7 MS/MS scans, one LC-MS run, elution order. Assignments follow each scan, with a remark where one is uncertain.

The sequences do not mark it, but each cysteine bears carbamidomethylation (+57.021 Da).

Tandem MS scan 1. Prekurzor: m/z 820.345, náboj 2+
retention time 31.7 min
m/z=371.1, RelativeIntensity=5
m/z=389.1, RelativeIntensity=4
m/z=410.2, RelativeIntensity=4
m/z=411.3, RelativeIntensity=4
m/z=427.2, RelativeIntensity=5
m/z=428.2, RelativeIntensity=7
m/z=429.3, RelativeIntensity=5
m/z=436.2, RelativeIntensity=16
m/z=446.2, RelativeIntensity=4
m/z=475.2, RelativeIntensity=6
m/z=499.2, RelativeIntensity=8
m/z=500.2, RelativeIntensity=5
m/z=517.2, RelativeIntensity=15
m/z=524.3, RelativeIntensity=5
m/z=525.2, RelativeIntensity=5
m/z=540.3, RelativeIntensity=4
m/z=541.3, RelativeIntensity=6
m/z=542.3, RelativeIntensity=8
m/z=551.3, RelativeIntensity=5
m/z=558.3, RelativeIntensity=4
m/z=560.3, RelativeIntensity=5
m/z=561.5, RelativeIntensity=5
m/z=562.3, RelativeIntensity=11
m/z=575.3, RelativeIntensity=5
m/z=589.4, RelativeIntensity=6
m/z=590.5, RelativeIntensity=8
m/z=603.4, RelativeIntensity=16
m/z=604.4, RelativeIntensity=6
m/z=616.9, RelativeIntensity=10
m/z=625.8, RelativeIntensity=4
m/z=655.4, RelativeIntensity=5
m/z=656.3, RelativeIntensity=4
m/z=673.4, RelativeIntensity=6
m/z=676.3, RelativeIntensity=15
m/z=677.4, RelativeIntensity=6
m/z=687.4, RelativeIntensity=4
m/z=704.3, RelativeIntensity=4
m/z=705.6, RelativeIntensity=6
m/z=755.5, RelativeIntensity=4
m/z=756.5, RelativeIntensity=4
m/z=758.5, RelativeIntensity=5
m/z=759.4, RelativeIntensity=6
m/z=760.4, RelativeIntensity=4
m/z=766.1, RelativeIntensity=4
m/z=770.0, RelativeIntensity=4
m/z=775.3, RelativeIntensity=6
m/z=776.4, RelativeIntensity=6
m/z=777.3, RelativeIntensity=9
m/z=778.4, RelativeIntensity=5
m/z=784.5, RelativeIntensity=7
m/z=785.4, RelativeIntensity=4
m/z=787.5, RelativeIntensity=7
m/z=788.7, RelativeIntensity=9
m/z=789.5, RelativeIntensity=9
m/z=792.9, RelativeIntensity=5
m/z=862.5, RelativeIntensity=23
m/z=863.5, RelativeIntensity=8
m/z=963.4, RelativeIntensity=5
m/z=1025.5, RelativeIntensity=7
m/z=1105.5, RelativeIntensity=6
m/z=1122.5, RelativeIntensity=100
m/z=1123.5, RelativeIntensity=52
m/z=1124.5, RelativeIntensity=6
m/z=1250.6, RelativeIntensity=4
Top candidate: GSDEQPYGENSWNR via the M+1 peak, 0.99
Chemical formula: C68H95N21O27
Matched intensity: 54%
Precursor neutral mass: 1638.675 Da (M+1 peak)
Order not shown by the fragments: G1-E4, G8-E9, W12-R14
Interpreted peaks:
475.2 → y3 +WNR
562.3 → y4 +S
676.3 → y5 +N
862.5 → y7 +GE
1025.5 → y8 +Y
1122.5 → y9 +P
1250.6 → y10 +Q
625.8 → y10^2
389.1 → b4
517.2 → b5 +Q
777.3 → b7 +PY
963.4 → b9 +GE
1105.5 → y9-17
616.9 → y10-18^2
371.1 → b4-18
499.2 → b5-18
677.4 → y5 iso1
778.4 → b7 iso1
863.5 → y7 iso1
1123.5 → y9 iso1

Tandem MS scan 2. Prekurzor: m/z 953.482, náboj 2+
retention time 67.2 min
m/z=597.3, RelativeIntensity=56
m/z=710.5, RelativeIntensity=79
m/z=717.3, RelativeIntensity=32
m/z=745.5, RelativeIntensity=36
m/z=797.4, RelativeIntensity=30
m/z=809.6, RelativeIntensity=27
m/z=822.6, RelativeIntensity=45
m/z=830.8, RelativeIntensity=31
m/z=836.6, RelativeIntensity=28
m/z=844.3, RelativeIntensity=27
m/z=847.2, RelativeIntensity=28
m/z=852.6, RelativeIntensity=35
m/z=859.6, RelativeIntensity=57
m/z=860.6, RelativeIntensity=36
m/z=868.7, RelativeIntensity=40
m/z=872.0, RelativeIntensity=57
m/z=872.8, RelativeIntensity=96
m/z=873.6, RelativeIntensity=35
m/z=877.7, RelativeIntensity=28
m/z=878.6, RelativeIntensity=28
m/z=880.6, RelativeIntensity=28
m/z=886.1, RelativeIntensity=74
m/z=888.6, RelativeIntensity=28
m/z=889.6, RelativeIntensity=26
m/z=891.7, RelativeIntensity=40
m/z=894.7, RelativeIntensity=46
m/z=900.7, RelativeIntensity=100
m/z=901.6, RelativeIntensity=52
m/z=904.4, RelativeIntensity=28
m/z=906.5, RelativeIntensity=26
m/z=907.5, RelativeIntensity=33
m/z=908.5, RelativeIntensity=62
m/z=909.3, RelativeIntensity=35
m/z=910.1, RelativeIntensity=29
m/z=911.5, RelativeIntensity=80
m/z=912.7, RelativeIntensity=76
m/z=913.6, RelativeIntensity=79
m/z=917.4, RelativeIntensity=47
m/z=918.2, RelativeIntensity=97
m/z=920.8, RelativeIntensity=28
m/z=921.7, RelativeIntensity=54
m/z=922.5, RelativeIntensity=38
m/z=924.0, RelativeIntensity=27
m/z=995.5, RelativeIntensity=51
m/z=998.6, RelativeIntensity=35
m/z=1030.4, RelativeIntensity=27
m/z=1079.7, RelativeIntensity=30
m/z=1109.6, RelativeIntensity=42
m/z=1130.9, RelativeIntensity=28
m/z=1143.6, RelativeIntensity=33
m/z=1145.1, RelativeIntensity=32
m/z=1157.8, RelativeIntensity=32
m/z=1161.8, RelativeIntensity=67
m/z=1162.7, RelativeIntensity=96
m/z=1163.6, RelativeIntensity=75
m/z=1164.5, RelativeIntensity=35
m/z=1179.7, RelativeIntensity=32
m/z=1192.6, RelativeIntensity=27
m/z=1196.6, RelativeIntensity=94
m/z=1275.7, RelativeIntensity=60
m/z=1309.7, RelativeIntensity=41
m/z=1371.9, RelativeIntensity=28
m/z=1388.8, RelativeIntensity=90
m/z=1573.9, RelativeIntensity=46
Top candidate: AIPSEVLSNSYNLGQSQV, 0.99
Chemical formula: C82H132N22O30
Matched intensity: 30%
Precursor neutral mass: 1904.949 Da
Order not shown by the fragments: A1-V6, G14-Q15, S16-V18
Interpreted peaks:
745.5 → y7
908.5 → y8 +Y
995.5 → y9 +S
1109.6 → y10 +N
1196.6 → y11 +S
1309.7 → y12 +L
597.3 → b6
710.5 → b7 +L
797.4 → b8 +S
911.5 → b9 +N
998.6 → b10 +S
1161.8 → b11 +Y
1275.7 → b12 +N
1388.8 → b13 +L
1573.9 → b15 +GQ
909.3 → y8 iso1

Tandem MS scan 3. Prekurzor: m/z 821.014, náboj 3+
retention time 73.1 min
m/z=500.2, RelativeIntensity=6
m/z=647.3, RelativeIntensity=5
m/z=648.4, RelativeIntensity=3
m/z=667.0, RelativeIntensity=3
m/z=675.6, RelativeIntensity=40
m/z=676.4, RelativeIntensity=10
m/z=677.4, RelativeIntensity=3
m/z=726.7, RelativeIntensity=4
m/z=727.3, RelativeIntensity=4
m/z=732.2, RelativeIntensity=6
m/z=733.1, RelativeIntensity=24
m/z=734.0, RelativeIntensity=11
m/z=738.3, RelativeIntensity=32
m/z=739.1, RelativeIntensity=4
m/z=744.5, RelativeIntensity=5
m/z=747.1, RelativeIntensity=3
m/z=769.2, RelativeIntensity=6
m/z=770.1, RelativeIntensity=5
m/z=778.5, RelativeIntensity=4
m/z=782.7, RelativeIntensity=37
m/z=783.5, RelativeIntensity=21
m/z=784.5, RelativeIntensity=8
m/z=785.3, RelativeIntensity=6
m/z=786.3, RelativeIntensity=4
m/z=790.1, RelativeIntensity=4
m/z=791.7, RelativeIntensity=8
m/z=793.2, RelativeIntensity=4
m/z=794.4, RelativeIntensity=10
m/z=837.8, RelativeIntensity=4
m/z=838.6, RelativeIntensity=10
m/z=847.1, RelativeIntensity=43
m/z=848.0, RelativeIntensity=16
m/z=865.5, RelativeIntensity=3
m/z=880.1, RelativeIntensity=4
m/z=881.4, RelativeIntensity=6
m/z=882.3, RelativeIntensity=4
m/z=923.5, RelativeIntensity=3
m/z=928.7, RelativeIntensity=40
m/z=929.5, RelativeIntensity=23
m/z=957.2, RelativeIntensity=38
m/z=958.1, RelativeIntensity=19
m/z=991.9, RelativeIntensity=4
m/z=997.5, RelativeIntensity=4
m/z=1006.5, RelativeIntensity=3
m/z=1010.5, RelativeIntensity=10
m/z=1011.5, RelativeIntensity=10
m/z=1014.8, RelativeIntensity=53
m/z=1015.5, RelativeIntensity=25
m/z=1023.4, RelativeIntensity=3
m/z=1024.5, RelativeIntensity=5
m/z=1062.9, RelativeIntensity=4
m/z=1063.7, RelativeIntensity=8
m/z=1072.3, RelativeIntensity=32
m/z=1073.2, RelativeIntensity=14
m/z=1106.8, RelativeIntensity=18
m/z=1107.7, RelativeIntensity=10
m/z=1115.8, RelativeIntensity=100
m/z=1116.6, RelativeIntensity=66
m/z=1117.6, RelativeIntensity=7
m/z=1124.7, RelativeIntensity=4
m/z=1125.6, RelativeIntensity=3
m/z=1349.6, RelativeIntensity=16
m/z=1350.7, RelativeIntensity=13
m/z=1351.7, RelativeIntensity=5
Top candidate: ACSDN[Deamidated]GYEVDPEISEFFSTHR, 0.90
Chemical formula: C105H149N27O40S
Matched intensity: 54%
Precursor neutral mass: 2460.020 Da
Order not shown by the fragments: A1-C2, P11-I13, S18-R21
Interpreted peaks:
500.2 → y4
647.3 → y5 +F
794.4 → y6 +F
923.5 → y7 +E
1010.5 → y8 +S
1349.6 → y11 +PEI
675.6 → y11^2
733.1 → y12^2 +D
782.7 → y13^2 +V
847.1 → y14^2 +E
928.7 → y15^2 +Y
957.2 → y16^2 +G
1014.8 → y17^2 +N[Deamidated]
1072.3 → y18^2 +D
1115.8 → y19^2 +S
769.2 → b7
997.5 → b9 +EV
881.4 → b8-17
882.3 → b8-17 iso1
1350.7 → y11 iso1

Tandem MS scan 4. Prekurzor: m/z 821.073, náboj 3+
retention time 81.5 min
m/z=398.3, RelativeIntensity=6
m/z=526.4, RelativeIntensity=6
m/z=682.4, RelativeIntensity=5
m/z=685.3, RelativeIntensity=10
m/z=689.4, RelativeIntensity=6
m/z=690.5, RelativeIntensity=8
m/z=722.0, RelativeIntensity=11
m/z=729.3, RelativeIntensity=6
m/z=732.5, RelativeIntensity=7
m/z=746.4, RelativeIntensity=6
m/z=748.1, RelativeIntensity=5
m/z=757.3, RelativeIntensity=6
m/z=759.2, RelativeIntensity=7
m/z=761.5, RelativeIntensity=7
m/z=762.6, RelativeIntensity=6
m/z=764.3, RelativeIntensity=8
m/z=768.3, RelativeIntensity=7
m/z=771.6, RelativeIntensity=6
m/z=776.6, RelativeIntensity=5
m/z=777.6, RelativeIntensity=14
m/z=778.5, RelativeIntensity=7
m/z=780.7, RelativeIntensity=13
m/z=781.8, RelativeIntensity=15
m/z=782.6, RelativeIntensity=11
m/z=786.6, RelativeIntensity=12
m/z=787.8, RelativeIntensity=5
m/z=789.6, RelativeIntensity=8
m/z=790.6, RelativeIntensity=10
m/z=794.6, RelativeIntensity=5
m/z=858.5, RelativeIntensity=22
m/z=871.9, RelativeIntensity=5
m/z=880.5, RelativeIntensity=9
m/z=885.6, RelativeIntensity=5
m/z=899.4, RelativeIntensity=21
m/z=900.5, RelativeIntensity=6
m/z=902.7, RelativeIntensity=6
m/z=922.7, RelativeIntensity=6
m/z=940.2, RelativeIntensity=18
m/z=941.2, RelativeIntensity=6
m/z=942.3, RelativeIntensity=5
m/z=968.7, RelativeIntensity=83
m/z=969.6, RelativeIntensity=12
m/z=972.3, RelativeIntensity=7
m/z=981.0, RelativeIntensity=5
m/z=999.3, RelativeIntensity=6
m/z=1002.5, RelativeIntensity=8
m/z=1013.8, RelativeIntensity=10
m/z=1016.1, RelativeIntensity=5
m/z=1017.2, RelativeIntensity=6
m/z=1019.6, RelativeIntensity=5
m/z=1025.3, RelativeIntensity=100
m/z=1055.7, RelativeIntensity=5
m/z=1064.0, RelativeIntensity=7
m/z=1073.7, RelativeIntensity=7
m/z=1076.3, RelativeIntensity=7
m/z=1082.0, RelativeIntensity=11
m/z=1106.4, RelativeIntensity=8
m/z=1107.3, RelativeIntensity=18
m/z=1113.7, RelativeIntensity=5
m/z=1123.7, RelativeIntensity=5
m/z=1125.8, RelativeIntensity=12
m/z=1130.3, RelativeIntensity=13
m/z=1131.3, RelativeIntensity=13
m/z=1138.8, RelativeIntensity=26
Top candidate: GQNILGYRPYADDVVDYFVQ[Deamidated]K, 0.95
Chemical formula: C113H165N27O35
Matched intensity: 47%
Precursor neutral mass: 2460.197 Da
Order not shown by the fragments: G1-Q2, P9-D12, D13-V14, V15-D16, Y17-K21
Interpreted peaks:
685.3 → y5
899.4 → y7 +VD
1113.7 → y9 +DV
780.7 → y13^2
858.5 → y14^2 +R
940.2 → y15^2 +Y
968.7 → y16^2 +G
1025.3 → y17^2 +L
1082.0 → y18^2 +I
1138.8 → y19^2 +N
526.4 → b5
746.4 → b7 +GY
781.8 → b14^2
900.5 → y7 iso1

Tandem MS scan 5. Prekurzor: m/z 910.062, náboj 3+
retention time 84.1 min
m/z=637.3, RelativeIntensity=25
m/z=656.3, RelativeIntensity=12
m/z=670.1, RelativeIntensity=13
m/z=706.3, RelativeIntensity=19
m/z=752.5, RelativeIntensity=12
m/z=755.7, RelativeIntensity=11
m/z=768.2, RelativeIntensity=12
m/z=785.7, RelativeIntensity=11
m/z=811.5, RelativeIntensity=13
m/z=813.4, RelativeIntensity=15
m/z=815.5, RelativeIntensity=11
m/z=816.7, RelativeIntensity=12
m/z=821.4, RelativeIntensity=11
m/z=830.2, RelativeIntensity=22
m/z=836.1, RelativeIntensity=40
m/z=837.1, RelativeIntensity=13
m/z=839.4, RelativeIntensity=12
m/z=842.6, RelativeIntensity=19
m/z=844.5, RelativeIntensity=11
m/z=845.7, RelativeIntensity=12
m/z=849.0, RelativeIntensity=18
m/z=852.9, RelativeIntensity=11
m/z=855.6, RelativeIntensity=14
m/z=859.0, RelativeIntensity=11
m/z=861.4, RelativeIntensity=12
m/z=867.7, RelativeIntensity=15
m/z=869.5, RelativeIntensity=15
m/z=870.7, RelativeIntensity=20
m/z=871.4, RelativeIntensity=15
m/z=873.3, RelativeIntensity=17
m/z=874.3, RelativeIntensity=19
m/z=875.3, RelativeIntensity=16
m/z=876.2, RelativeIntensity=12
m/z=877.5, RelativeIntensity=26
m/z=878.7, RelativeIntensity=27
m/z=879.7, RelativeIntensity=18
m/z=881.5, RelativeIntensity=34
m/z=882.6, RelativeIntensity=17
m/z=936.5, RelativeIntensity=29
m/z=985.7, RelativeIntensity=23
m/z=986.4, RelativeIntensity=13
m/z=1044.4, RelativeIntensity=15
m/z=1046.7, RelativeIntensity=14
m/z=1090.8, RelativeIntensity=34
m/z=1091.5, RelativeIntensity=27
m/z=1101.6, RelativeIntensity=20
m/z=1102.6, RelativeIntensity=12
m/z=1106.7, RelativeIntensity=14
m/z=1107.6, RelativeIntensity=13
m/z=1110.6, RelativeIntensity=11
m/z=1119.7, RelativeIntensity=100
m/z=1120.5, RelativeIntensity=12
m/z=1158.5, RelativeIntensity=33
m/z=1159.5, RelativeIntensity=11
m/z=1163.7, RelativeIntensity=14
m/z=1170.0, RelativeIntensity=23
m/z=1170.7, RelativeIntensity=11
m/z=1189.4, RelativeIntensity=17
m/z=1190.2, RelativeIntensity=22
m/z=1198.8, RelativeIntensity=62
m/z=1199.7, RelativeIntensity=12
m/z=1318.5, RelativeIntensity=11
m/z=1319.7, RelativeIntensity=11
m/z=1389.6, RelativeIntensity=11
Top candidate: unknown
Precursor neutral mass: 2727.164 Da

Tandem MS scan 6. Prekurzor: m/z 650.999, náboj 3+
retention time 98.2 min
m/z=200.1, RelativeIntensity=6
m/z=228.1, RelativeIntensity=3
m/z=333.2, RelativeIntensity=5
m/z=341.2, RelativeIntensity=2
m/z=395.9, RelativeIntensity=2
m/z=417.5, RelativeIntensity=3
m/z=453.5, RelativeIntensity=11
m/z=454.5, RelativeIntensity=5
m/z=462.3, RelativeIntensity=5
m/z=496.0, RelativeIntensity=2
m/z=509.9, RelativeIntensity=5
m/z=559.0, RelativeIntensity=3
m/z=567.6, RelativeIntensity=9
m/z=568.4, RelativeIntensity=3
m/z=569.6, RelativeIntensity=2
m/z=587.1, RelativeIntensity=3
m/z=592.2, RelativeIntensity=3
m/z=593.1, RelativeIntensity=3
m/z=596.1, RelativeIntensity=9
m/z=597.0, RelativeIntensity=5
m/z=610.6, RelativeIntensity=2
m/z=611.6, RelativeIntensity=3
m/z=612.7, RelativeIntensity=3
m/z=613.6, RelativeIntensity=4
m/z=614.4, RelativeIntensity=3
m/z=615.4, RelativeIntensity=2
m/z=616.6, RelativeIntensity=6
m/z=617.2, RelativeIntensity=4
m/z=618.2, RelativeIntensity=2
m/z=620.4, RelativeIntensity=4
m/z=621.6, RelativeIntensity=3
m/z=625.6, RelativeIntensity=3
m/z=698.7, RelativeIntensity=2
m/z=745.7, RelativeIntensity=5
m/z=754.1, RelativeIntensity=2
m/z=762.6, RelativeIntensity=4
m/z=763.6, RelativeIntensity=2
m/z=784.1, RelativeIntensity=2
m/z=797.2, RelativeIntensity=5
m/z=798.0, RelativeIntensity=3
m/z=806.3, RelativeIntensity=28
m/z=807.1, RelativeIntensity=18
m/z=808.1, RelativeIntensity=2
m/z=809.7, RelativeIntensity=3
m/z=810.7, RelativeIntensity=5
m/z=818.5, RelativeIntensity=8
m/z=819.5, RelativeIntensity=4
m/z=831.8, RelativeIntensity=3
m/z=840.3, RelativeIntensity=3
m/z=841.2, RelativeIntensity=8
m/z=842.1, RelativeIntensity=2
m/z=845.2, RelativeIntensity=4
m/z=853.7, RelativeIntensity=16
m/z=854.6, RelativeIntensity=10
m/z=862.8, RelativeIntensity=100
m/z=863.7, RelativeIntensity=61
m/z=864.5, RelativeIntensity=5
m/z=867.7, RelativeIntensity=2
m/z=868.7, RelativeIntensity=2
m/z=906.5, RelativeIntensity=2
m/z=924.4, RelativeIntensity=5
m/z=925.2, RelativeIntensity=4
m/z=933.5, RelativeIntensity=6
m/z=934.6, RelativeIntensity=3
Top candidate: NILSQIVDIDGIWEGTR, carrying a sodium ion in place of a proton (+21.982 Da) at an undetermined site, 0.90
Precursor neutral mass: 1949.975 Da
Interpreted peaks:
333.2 → y3 +GTR
462.3 → y4 +E
818.5 → y7 +GIW
933.5 → y8 +D
806.3 → y14^2
862.8 → y15^2 +L
228.1 → b2 +NI
341.2 → b3 +L
453.5 → b8^2
567.6 → b10^2 +ID
596.1 → b11^2 +G
853.7 → y15-18^2
819.5 → y7 iso1
934.6 → y8 iso1

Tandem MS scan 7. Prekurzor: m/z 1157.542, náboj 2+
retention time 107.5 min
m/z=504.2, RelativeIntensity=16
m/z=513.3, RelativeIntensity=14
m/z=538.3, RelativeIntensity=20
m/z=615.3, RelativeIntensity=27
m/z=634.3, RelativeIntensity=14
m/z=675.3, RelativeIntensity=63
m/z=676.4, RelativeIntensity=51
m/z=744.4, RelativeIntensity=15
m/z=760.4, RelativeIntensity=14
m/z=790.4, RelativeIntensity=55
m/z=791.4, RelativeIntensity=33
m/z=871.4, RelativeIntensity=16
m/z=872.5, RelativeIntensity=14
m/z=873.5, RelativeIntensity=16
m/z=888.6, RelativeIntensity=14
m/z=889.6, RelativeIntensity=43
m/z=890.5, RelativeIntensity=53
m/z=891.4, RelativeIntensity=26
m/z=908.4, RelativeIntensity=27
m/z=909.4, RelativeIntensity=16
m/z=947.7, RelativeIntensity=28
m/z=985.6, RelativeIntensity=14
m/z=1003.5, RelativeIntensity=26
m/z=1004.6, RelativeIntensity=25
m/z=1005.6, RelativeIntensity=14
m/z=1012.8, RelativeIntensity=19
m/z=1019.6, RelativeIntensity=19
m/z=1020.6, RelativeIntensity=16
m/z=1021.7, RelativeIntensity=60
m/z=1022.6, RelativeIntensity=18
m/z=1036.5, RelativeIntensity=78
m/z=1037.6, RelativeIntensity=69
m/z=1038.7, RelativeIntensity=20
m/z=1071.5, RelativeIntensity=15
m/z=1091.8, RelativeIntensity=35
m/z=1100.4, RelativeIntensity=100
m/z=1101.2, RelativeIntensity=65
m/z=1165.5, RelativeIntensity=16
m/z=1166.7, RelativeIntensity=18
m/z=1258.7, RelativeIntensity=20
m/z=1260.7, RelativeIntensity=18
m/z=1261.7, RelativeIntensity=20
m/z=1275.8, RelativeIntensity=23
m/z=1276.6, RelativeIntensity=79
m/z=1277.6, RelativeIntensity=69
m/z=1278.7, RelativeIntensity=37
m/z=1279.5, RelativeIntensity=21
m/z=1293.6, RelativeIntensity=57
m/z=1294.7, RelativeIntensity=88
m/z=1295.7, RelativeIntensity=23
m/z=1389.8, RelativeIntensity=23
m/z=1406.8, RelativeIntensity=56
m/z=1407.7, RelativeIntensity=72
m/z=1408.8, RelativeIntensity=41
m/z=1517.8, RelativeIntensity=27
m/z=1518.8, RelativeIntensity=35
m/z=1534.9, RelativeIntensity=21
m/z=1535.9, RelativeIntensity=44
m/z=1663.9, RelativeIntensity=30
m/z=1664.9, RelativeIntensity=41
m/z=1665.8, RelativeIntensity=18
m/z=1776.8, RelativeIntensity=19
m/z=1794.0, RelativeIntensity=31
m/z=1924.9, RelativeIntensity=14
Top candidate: N[Deamidated]GTFTEEQIQEFVDHFIMK, 0.95
Chemical formula: C104H152N24O34S
Matched intensity: 47%
Precursor neutral mass: 2313.069 Da
Order not shown by the fragments: G2-F4, T5-E6, F16-K19
Interpreted peaks:
538.3 → y4
675.3 → y5 +H
790.4 → y6 +D
889.6 → y7 +V
1036.5 → y8 +F
1165.5 → y9 +E
1293.6 → y10 +Q
1406.8 → y11 +I
1534.9 → y12 +Q
1663.9 → y13 +E
947.7 → y15^2 +TE
1100.4 → y18^2 +GTF
908.4 → b8
1776.8 → b15
871.4 → y7-18
1019.6 → y8-17
1275.8 → y10-18
1389.8 → y11-17
1517.8 → y12-17
504.2 → b5-18
634.3 → b6-17
890.5 → b8-18
1003.5 → b9-18
1260.7 → b11-18
1407.7 → b12-18
791.4 → y6 iso1
909.4 → b8 iso1
1408.8 → b12-18 iso1

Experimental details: The study follows the in vivo turnover of gut microbiota proteins in mice by feeding a 15N-labelled diet and collecting stool over 10 time points. Heavy-labelled samples were mixed 1:1 with an unlabelled day 0 reference and analysed by metaproteomics with protein stable isotope probing. Sample conditions: organism: Mus musculus gut microbiota; material: stool; treatment: 15N-labelled diet; mixture: labelled sample plus unlabelled day 0 reference. Proteins were digested with trypsin. The instrument in this experiment was LTQ Orbitrap Elite; ions were fragmented by CID. Fragment masses are of low resolution, good to about 0.5 m/z.